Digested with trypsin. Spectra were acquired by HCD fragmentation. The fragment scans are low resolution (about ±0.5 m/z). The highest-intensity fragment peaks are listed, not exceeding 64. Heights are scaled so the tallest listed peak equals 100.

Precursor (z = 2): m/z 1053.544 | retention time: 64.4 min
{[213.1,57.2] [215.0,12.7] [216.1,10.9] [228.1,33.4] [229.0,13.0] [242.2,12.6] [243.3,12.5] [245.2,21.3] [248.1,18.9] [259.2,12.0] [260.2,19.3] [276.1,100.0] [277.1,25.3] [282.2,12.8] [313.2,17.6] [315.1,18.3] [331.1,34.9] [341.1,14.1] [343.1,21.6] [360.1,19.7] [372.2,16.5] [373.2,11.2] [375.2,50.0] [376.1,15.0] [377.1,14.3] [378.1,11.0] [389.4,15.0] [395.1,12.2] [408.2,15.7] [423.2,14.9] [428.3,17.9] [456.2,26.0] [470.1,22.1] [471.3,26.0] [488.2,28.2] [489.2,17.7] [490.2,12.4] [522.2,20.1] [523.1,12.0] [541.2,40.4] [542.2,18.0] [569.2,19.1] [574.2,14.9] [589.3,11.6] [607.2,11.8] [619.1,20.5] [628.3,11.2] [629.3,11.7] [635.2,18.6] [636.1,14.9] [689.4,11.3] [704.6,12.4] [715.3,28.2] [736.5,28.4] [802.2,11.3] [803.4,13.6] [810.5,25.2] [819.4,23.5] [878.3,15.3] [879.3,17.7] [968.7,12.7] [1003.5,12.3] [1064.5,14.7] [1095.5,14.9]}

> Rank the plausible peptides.
IVFQFPM[Oxidation]YWYSSPALLK - high, 99%

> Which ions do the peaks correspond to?
213.1 = b2, 242.2 = y2-H2O, 260.2 = y2, 360.1 = b3, 470.1 = b4-H2O, 471.3 = b4-NH3, 488.2 = b4, 541.2 = y5, 542.2 = y5 isotope, 607.2 = a5, 628.3 = y6, 635.2 = b5, 715.3 = y7 or b6-NH3, 736.5 = y12++, 878.3 = y8, 879.3 = b7, 1064.5 = y9

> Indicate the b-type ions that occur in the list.
b2, b3, b4, b5 and b7.

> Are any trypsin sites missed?
No site was missed.

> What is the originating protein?
Uncharacterized NAD(P)H oxidoreductase YrkL (yrkL, P54439), residues 60 to 76.

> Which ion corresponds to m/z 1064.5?
The signal at m/z 1064.5 is annotated y9: the last 9 residues (WYSSPALLK), charge 1+.